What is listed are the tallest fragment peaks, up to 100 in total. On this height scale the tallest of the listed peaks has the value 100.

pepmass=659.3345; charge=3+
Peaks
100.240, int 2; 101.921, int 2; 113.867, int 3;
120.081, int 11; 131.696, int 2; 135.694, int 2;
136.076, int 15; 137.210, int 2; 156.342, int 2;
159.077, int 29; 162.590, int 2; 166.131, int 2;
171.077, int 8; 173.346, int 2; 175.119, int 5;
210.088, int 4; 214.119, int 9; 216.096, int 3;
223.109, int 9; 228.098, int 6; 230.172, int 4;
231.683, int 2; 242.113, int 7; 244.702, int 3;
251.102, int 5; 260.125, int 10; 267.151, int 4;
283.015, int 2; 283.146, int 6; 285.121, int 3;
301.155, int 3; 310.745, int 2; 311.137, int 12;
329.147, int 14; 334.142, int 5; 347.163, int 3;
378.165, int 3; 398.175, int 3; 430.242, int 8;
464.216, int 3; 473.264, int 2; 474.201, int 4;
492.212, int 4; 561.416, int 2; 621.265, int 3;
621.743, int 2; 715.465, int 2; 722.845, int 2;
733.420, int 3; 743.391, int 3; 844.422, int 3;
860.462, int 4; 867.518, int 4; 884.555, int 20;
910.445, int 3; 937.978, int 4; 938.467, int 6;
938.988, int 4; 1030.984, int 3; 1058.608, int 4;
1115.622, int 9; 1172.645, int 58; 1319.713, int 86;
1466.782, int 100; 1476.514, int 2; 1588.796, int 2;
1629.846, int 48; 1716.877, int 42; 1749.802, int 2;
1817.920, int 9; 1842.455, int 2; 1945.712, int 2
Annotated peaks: 175.119 (y1 +R), 430.242 (y4 +PAS), 884.555 (y6 +PK[+229.1629]), 1058.608 (y7 +C[+71.0371]), 1115.622 (y8 +G), 1172.645 (y9 +G), 1319.713 (y10 +F), 1466.782 (y11 +F), 1629.846 (y12 +Y), 1716.877 (y13 +S), 1817.920 (y14 +T), 937.978 (y15++ +G), 159.077 (b2 +TG), 260.125 (b3 +T), 242.113 (b3-H2O), 329.147 (b4-H2O), 492.212 (b5-H2O), 223.109 (int SY-CO), 251.102 (int SY), 398.175 (int SYF), 120.081 (imm F), 136.076 (imm Y), 230.172 (cleaved tag)
Candidate: TGTSYFFGGC[+71.0371]PK[+229.1629]PASR [very strong]
PTMs: propionamide on C10 and a TMT 6/10/11-plex tag on K12
Formula: C86[13C]4H135N22[15N]O25S
Calculated monoisotopic mass: 1974.9825 Da
Precursor mass error: -0.4 ppm
Matched intensity: 76%
Backbone bonds with an ion: 12 of 15
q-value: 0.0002
Measured neutral mass: 1974.982 Da

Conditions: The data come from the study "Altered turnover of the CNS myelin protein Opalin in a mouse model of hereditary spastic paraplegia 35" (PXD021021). Species sampled: Mus musculus. The study asks how loss of fatty acid 2-hydroxylase (FA2H), the cause of spastic paraplegia 35, changes the protein make-up of central nervous system myelin. Brain myelin from wild-type and FA2H knockout mice aged 6, 13 and 17 months was compared by TMT-labelled quantitative proteomics. Sample conditions: material: brain myelin; mixed conditions: wild type and FA2H knockout at 6, 13 and 17 months. The enzyme used for digestion was trypsin. The peptides were measured on LTQ Orbitrap Velos. Fragment m/z values are singly charged equivalents where a charge could be assigned, and as recorded otherwise.